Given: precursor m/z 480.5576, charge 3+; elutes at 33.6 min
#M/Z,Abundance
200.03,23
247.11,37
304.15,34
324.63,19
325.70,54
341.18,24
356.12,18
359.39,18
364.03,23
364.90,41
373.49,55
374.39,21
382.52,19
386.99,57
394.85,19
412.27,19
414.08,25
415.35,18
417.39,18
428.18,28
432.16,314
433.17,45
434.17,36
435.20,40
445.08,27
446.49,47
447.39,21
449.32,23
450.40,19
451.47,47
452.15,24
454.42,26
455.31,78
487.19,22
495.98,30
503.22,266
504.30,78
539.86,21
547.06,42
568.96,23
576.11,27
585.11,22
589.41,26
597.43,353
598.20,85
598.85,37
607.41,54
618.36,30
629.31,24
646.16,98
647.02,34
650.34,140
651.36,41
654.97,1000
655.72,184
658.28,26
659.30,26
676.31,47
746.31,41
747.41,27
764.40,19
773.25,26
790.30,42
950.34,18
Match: MDDKSVNFAQER
Chance of being right: 99%
Chemical formula: C59H94N18O22S | Precursor mass error: -0.1 ppm | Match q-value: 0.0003 | Protein match: Elongation factor 1-alpha (Ef-1-alpha) (TCDM_04654, V5DGZ5) | Residues: 155-166 | Organism: Trypanosoma cruzi | Observed mass: 1438.651 Da | Order taken from the database: K4-V6, E11-R12
What each peak is:
247.11 → b2
304.15 → y2
432.16 → y3
433.17 → y3 isotope
503.22 → y4
504.30 → y4 isotope
539.86 → y9 2+
597.43 → y10 2+
646.16 → y11-H2O 2+ or y11-NH3 2+
650.34 → y5
651.36 → y5 isotope
654.97 → y11 2+
658.28 → b6-H2O
676.31 → b6
764.40 → y6
790.30 → b7

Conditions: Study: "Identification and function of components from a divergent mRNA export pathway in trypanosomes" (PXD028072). Organism of origin: Trypanosoma cruzi Dm28c. Enzymatic digestion was performed using trypsin. Acquired on LTQ Orbitrap XL ETD. MS2 resolution: low (0.5 m/z tolerance).